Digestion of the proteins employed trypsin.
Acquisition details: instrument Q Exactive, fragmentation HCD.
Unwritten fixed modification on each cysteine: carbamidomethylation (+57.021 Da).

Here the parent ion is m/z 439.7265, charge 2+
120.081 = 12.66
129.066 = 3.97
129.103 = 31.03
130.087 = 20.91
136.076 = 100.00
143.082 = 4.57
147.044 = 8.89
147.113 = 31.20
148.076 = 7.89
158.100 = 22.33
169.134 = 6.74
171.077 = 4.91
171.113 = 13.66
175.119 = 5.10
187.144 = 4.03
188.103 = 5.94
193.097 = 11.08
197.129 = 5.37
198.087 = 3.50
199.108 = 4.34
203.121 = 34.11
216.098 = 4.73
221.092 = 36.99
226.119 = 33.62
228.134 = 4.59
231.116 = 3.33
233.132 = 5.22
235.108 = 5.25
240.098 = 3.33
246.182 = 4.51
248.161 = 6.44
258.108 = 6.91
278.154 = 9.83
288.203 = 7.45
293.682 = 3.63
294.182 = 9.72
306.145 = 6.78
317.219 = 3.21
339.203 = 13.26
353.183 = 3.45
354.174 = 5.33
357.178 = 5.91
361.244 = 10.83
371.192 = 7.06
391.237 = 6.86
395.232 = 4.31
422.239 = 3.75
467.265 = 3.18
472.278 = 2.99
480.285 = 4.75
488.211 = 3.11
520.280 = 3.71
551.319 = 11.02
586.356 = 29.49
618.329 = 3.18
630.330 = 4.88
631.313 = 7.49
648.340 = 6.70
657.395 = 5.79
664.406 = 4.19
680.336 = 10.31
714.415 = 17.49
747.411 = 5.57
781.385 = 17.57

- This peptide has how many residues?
  Length: 7 residues.

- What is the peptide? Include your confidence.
  MVQEIMK
Estimated confidence: confident, 99%

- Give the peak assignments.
  a2 203.121
y1 147.113
y1-H2O 129.103
y1-NH3 130.087
y2 278.154
y5-NH3 631.313
y3 391.237
y5 648.340
y6 747.411
y5-H2O 630.330
y4 520.280
b2 231.116

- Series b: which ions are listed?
  b2.

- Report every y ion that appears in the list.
  y1, y2, y3, y4, y5 and y6.

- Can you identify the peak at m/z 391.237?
  Peak at m/z 391.237, assigned y3: the last 3 residues (IMK), charge 1+.

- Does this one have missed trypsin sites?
  There are none.